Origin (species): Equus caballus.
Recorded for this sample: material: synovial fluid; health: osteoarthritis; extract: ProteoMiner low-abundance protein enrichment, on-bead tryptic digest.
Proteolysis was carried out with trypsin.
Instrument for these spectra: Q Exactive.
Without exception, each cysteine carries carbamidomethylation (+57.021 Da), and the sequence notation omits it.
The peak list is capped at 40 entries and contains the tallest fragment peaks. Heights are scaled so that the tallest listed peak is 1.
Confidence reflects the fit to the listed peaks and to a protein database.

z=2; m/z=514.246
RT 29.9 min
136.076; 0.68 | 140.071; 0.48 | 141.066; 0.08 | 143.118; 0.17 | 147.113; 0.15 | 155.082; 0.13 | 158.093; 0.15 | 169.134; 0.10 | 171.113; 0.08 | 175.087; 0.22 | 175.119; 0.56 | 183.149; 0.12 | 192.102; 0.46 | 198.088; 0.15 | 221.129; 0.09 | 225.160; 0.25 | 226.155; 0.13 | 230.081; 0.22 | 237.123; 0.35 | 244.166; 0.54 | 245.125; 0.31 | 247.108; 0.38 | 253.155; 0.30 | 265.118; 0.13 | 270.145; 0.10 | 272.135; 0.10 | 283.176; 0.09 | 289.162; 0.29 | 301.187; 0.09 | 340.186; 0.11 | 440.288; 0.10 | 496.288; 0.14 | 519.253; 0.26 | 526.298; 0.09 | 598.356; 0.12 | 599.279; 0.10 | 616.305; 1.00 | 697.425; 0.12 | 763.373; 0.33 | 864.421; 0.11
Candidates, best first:
* YTFPTENR - 0.99
Modified residues: none; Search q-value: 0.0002; Order taken from the database: T5-E6
Identified fragments:
175.119	y1
289.162	y2
519.253	y4
616.305	y5
763.373	y6
864.421	y7
265.118	b2
158.093	y1-NH3
272.135	y2-NH3
599.279	y5-NH3
247.108	b2-H2O
237.123	a2
136.076	imm(Y)